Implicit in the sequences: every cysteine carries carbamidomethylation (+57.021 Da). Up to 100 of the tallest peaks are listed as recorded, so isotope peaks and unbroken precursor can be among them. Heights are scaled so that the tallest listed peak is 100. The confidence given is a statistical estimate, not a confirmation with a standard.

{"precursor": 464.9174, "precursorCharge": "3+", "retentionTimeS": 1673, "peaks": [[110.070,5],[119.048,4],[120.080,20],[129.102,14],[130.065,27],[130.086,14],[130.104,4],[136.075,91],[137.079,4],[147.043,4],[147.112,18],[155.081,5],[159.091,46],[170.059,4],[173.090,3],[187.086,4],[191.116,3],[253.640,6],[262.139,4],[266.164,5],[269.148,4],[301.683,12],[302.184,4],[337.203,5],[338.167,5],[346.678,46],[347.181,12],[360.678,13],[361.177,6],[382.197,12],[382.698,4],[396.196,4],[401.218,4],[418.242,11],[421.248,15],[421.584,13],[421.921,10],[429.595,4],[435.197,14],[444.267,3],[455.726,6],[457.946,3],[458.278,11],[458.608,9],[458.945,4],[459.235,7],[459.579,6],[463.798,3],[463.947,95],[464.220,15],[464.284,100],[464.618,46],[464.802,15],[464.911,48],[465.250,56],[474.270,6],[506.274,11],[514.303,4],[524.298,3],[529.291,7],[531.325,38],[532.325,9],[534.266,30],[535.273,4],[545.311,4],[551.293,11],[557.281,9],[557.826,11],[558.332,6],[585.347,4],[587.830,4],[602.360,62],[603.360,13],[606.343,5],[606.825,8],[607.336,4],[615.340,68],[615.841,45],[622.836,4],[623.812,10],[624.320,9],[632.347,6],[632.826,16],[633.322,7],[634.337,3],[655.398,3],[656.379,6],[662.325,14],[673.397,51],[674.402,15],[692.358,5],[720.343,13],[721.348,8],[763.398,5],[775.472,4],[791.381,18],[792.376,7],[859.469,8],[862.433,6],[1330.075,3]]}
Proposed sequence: YDRVWAAIRDK
How sure: confident, 99%
Elemental formula: C63H97N19O17
Precursor error: -0.4 ppm
Bond coverage: 10 of 10
Taxon: Homo sapiens
Precursor neutral mass: 1391.730 Da
Residues whose order the peaks leave open: none
Peak annotations: imm Y (136.075), y10++ (615.340), y5 (602.360), y6 (673.397), imm W (159.091), y10++ iso1 (615.841), y4 (531.325), b4 (534.266), b6 (791.381), y1 (147.112), y6 iso1 (674.402), y1-NH3 (130.086), y1-H2O (129.102), b3 (435.197), b5 (720.343), y5 iso1 (603.360), b5++ (360.678), y5++ (301.683), a4 (506.274), y3 (418.242), y9++ (557.826), b10++ (623.812), y4 iso1 (532.325), b10++ iso1 (624.320), DRVW internal (557.281), y10-NH3++ (606.825), b5 iso1 (721.348), y7 (859.469), p-NH3+++ (459.235), y9++ iso1 (558.332), b5++ iso1 (361.177), y6-NH3 (656.379), y6++ (337.203), y4++ (266.164), b6++ (396.196), y3-NH3 (401.218), b4 iso1 (535.273), y4-NH3 (514.303), imm Y iso1 (137.079), y2 (262.139), y1-H2O iso1 (130.104), y5++ iso1 (302.184)

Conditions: The biological material was derived from Homo sapiens. The peptide ions were fragmented by HCD.